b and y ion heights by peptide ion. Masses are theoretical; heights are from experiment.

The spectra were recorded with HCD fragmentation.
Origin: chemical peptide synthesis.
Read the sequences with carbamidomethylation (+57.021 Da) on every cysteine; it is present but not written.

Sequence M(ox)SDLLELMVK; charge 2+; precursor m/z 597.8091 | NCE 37
	mz 147.1128; h 999; ion y1
	mz 235.0747; h 859; ion b2
	mz 246.1812; h 871; ion y2
	mz 350.1017; h 620; ion b3
	mz 377.2217; h 611; ion y3
	mz 463.1857; h 126; ion b4
	mz 490.3058; h 677; ion y4
	mz 619.3484; h 835; ion y5
	mz 732.4324; h 890; ion y6
	mz 845.5165; h 317; ion y7
	mz 960.5435; h 183; ion y8
	mz 1047.5754; h 156; ion y9

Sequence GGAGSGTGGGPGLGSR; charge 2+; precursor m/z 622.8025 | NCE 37
	mz 115.0502; h 40; ion b2
	mz 175.1190; h 100; ion y1
	mz 186.0873; h 142; ion b3
	mz 243.1088; h 101; ion b4
	mz 262.1510; h 53; ion y2
	mz 319.1725; h 353; ion y3
	mz 330.1408; h 68; ion b5
	mz 350.6905; h 6; ion y8++
	mz 379.2012; h 15; ion y9++
	mz 387.1623; h 17; ion b6
	mz 429.7250; h 20; ion y10++
	mz 432.2565; h 67; ion y4
	mz 458.2358; h 7; ion y11++
	mz 488.2100; h 16; ion b7
	mz 489.2780; h 62; ion y5
	mz 501.7518; h 2; ion y12++
	mz 530.2625; h 9; ion y13++
	mz 545.2314; h 3; ion b8
	mz 586.3307; h 380; ion y6
	mz 643.3522; h 266; ion y7
	mz 659.2744; h 3; ion b10
	mz 700.3737; h 390; ion y8
	mz 757.3951; h 999; ion y9
	mz 858.4428; h 354; ion y10
	mz 915.4643; h 583; ion y11
	mz 1002.4963; h 197; ion y12
	mz 1059.5178; h 117; ion y13
	mz 1130.5549; h 6; ion y14

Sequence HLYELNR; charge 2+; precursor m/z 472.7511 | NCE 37
	mz 175.1190; h 340; ion y1
	mz 251.1503; h 610; ion b2
	mz 272.1317; h 205; ion b4++
	mz 289.1619; h 56; ion y2
	mz 402.2459; h 271; ion y3
	mz 414.2136; h 30; ion b3
	mz 531.2885; h 161; ion y4
	mz 543.2562; h 39; ion b4
	mz 656.3402; h 9; ion b5
	mz 694.3519; h 999; ion y5
	mz 807.4359; h 615; ion y6

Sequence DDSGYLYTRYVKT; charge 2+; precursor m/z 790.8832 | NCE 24
	mz 120.0655; h 12; ion y1
	mz 231.0612; h 168; ion b2
	mz 248.1605; h 730; ion y2
	mz 318.0932; h 59; ion b3
	mz 347.2289; h 73; ion y3
	mz 375.1147; h 173; ion b4
	mz 510.2922; h 50; ion y4
	mz 522.2979; h 46; ion y8++
	mz 536.2407; h 206; ion b9++
	mz 538.1780; h 293; ion b5
	mz 603.8295; h 54; ion y9++
	mz 617.7724; h 97; ion b10++
	mz 632.3402; h 143; ion y10++
	mz 651.2620; h 196; ion b6
	mz 666.3933; h 83; ion y5
	mz 667.3066; h 47; ion b11++
	mz 675.8563; h 970; ion y11++
	mz 731.3541; h 92; ion b12++
	mz 733.3698; h 342; ion y12++
	mz 767.4410; h 277; ion y6
	mz 814.3254; h 65; ion b7
	mz 930.5043; h 485; ion y7
	mz 1043.5884; h 476; ion y8
	mz 1071.4741; h 112; ion b9
	mz 1206.6517; h 89; ion y9
	mz 1234.5375; h 229; ion b10
	mz 1263.6732; h 72; ion y10
	mz 1333.6060; h 999; ion b11
	mz 1350.7052; h 45; ion y11

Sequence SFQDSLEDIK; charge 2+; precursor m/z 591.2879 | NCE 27
	mz 147.1128; h 225; ion y1
	mz 235.1077; h 901; ion b2
	mz 260.1969; h 534; ion y2
	mz 309.1789; h 6; ion y5++
	mz 352.6949; h 31; ion y6++
	mz 363.1663; h 177; ion b3
	mz 375.2238; h 277; ion y3
	mz 474.2376; h 473; ion y8++
	mz 478.1932; h 88; ion b4
	mz 504.2664; h 324; ion y4
	mz 547.7719; h 158; ion y9++
	mz 565.2253; h 33; ion b5
	mz 617.3505; h 166; ion y5
	mz 678.3093; h 11; ion b6
	mz 704.3825; h 388; ion y6
	mz 807.3519; h 10; ion b7
	mz 819.4094; h 999; ion y7
	mz 922.3788; h 21; ion b8
	mz 947.4680; h 958; ion y8
	mz 1035.4629; h 8; ion b9
	mz 1094.5364; h 8; ion y9